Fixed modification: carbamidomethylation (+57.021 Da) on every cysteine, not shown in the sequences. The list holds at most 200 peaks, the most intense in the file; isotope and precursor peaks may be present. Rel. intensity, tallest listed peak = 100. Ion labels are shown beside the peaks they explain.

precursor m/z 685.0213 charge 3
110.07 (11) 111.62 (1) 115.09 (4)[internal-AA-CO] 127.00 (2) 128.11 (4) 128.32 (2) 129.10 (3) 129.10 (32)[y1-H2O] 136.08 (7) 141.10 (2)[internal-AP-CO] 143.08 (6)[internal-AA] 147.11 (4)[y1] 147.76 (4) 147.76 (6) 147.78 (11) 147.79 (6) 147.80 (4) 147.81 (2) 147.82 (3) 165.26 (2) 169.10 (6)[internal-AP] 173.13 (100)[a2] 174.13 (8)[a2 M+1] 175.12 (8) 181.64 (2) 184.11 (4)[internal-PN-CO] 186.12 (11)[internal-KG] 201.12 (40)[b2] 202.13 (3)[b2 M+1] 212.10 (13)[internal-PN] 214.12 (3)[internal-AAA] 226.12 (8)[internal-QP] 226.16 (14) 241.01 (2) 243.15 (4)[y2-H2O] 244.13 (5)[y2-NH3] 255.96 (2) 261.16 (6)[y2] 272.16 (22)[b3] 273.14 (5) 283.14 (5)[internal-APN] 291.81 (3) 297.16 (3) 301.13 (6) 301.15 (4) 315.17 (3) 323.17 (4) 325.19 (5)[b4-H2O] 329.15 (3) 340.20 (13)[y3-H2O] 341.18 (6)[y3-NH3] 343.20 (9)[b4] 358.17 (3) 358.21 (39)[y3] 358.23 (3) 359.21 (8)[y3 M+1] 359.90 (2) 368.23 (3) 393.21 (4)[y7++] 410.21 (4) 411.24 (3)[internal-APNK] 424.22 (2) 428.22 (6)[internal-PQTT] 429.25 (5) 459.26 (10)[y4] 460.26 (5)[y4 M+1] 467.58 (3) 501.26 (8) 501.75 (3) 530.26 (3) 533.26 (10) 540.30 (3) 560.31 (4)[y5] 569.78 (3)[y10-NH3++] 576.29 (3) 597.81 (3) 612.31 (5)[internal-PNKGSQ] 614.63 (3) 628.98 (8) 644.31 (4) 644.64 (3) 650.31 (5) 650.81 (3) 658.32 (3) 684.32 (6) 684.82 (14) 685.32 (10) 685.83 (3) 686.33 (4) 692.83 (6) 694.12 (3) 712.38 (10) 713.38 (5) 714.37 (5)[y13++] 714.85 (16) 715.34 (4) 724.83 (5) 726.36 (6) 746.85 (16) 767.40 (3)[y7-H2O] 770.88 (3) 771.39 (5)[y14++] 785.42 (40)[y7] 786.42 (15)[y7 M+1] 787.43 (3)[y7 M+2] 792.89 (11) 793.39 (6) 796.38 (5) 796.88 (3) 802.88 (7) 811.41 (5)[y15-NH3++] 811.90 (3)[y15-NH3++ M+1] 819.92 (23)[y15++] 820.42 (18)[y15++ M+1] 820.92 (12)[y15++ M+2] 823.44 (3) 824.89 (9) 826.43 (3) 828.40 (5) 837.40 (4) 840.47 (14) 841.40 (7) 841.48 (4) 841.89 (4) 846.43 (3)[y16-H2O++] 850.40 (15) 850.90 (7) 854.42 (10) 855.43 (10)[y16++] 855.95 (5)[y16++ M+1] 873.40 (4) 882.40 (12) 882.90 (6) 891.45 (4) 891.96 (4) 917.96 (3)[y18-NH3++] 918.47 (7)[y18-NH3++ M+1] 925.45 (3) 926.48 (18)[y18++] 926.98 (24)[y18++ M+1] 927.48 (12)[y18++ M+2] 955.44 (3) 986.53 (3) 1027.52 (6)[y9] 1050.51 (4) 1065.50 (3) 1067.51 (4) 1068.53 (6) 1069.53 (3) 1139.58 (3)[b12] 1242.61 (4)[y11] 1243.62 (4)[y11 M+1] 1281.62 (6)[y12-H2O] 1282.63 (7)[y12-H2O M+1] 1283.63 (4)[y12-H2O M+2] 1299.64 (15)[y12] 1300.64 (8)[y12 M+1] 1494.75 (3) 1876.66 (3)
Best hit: TVAAAPNKGSQNQPQTTPNK isolated at M+1
Probability: 90%
Modifications: none
Formula: C85H142N28O31
Monoisotopic mass: 2051.0396 Da
Matched intensity: 57%
Bonds covered: 16 of 19

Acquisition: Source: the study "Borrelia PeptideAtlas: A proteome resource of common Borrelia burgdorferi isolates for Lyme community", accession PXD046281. Origin (species): Borreliella burgdorferi.